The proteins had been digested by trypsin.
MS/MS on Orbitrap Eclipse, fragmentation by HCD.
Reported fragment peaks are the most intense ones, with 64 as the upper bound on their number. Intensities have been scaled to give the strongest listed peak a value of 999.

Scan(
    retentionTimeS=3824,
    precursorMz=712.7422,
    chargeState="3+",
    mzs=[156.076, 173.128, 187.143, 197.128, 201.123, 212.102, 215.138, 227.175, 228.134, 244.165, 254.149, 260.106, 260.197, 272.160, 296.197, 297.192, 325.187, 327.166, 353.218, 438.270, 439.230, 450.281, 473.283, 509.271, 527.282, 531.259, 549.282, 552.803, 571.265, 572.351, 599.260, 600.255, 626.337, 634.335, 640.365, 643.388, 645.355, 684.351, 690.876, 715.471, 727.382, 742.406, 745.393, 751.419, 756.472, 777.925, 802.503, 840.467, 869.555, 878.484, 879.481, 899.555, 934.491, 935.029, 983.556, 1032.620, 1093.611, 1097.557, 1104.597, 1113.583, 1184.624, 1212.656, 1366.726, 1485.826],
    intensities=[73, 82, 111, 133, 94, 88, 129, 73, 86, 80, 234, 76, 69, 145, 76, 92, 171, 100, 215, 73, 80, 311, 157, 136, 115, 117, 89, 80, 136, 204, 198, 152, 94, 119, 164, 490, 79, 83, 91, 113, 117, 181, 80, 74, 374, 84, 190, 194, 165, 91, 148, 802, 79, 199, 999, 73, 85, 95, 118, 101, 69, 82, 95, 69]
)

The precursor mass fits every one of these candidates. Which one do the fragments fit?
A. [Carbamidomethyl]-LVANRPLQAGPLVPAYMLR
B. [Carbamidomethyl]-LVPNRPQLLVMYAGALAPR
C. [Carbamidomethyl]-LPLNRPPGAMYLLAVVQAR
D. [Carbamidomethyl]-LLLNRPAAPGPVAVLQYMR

C - [Carbamidomethyl]-LPLNRPPGAMYLLAVVQAR. The counts of b and y ions that match are 1 for A, 1 for B, 14 for C and 1 for D.

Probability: 85%
Peak assignments: 260.106 = internal GAM, 325.187 = internal PLN, 473.283 = y4, 552.803 = b10(2+), 572.351 = y5, 634.335 = b11(2+), 643.388 = y6, 690.876 = b12(2+), 756.472 = y7, 869.555 = y8, 878.484 = y16(2+), 935.029 = y17(2+), 983.556 = y18(2+), 1032.620 = y9, 1104.597 = b10, 1485.826 = y14